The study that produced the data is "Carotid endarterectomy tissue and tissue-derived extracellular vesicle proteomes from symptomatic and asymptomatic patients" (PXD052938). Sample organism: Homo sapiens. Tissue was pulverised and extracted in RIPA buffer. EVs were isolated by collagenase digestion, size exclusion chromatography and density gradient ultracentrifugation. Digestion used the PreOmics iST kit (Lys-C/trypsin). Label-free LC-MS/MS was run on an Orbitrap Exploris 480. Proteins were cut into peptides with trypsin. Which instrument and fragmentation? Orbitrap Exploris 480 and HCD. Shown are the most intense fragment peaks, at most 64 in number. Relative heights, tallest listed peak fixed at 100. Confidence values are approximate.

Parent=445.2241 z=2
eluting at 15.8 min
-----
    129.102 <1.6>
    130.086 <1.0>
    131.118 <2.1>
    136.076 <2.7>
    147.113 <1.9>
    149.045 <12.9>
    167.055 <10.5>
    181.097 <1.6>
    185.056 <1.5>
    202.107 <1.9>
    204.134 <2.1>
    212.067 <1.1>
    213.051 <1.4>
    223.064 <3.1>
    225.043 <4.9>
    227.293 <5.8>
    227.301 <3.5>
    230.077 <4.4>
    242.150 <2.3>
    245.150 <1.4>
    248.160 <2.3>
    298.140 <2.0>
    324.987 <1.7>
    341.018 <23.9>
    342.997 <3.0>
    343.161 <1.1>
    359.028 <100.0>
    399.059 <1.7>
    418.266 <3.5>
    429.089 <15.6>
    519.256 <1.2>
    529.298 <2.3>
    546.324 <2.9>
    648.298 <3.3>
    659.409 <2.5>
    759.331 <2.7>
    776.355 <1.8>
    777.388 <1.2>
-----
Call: LQEWEGK (85%)
Modifications: none
Molecular formula: C40H60N10O13
Mass error: -0.5 ppm
Explained intensity: 7%
Backbone bonds with an ion: 5 of 6
Protein match: Apolipoprotein B-100 (APOB, P04114)
Protein positions: 3967-3973
Protein's organism: Homo sapiens
Termini: one end was not made by the enzyme
Residues the ladder does not order: W4-E5
Peaks accounted for: y1 at 147.11, y2 at 204.13, y4 at 519.26, y5 at 648.30, y6 at 776.36, b2 at 242.15, y1-H2O at 129.10, y1-NH3 at 130.09, y6-NH3 at 759.33